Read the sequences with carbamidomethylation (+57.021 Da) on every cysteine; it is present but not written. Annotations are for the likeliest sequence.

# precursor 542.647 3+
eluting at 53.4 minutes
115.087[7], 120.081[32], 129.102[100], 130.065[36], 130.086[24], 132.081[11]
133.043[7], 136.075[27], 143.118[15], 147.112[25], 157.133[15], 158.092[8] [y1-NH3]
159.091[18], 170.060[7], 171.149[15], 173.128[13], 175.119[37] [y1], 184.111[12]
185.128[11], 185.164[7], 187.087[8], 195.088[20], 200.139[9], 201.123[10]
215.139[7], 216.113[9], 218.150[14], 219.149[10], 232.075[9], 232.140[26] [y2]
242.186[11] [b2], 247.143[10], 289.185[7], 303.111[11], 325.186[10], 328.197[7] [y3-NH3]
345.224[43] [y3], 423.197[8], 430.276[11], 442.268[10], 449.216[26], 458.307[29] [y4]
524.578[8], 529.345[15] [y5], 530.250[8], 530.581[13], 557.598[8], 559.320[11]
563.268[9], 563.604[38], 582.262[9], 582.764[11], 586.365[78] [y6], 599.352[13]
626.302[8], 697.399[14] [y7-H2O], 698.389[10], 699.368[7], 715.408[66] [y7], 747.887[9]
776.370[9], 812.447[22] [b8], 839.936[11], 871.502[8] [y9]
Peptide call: LKELAAEGVEGAILGR (0.98)
Modifications: none
Formula: C71H124N20O23

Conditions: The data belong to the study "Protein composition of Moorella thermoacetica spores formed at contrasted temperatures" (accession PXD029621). The sample analysed here came from Moorella thermoacetica ATCC 39073. The sample: strain: ATCC 39073; material: spores; treatment: sporulation at 55 °C; medium: meat liver agar; extract: total spore protein extract. Protease for the digest: trypsin. Acquisition: HCD on Exactive Plus.